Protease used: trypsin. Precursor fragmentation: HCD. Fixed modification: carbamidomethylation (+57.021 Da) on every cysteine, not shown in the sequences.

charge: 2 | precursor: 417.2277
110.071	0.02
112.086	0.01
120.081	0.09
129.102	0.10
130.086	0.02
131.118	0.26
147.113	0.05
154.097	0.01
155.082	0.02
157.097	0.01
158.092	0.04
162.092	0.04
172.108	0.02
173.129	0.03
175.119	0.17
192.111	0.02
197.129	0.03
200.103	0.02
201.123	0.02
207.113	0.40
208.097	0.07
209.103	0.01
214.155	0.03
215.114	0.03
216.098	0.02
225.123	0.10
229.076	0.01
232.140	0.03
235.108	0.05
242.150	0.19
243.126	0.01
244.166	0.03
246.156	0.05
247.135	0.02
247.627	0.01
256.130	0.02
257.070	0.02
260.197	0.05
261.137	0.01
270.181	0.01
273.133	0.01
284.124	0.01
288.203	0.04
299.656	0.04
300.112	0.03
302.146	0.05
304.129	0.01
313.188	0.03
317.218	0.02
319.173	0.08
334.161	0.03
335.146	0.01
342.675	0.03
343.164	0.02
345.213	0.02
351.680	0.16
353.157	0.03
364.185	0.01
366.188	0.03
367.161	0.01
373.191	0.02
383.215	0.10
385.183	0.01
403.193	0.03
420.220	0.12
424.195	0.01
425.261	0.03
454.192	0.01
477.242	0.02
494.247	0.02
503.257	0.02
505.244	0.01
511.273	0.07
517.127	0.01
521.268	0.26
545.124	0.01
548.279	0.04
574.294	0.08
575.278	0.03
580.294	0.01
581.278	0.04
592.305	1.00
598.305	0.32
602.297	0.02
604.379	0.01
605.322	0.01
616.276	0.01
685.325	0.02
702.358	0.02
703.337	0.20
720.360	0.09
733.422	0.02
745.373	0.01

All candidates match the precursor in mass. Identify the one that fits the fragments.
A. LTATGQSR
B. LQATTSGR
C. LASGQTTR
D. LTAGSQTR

Answer: B, LQATTSGR. b and y ions that find a matching peak: 3 for A, 10 for B, 2 for C and 3 for D.

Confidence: secure, 99%
Matched peaks:
| m/z | ion |
|---|---|
| 175.119 | y(1) |
| 232.140 | y(2) |
| 319.173 | y(3) |
| 420.220 | y(4) |
| 521.268 | y(5) |
| 261.137 | y(5)^2+ |
| 592.305 | y(6) |
| 720.360 | y(7) |
| 242.150 | b(2) |
| 313.188 | b(3) |
| 158.092 | y(1)-NH3 |
| 215.114 | y(2)-NH3 |
| 302.146 | y(3)-NH3 |
| 403.193 | y(4)-NH3 |
| 503.257 | y(5)-H2O |
| 574.294 | y(6)-H2O |
| 575.278 | y(6)-NH3 |
| 702.358 | y(7)-H2O |
| 703.337 | y(7)-NH3 |
| 351.680 | y(7)-H2O^2+ |
| 225.123 | b(2)-NH3 |
| 214.155 | a(2) |
| 172.108 | QA-CO internal |
| 200.103 | QA internal |
| 112.086 | immonium R-NH3 |